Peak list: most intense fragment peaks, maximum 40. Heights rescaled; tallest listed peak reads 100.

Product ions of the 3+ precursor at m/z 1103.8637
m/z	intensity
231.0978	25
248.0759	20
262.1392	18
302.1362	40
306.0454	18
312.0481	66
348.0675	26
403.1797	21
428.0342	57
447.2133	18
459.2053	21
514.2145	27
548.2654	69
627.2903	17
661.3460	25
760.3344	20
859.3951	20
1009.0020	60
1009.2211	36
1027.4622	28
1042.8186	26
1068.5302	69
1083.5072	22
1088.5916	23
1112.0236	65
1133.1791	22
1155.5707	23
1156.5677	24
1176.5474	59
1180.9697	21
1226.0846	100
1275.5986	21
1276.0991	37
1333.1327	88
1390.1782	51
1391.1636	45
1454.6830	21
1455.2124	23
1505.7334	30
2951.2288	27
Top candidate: TAETELDVVEGMQFDRGYLSPYFITNADK, 0.98
PTMs: none
Molecular formula: C147H221N35O50S
Monoisotopic mass: 3308.5547 Da
Precursor mass error: +4.4 ppm
From protein: Chaperonin GroEL (groEL, B8H163)
Position in protein: 182-210
Measured neutral mass: 3308.569 Da
Order taken from the database: T1-E3, E5-L6, M12-L19, P21-F23, N26-A27, D28-K29
Ions assigned: 1226.08 [y21++], 1333.13 [y23++], 548.27 [y5+], 1068.53 [y9+], 1112.02 [y19++], 1009.00 [y17-H2O++], 1176.55 [y20++], 302.14 [b3+], 514.21 [b5-H2O+], 661.35 [y6+], 231.10 [ET internal], 1156.57 [y10+ iso1], 1155.57 [y10+], 1083.51 [y18++], 403.18 [b4+], 459.21 [TELD internal], 760.33 [b7+], 859.40 [b8+], 447.21 [y4+], 262.14 [y2+], 627.29 [b6-H2O+]

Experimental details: Material from Caulobacter vibrioides NA1000 was analysed. Sample details: strain: NA1000; material: cells; genotype: wild type; time: exponential phase; medium: PYE; extract: SCX fraction, IMAC phosphopeptide enrichment. Enzymatic digestion was performed using trypsin. Which instrument and fragmentation? Q Exactive and HCD.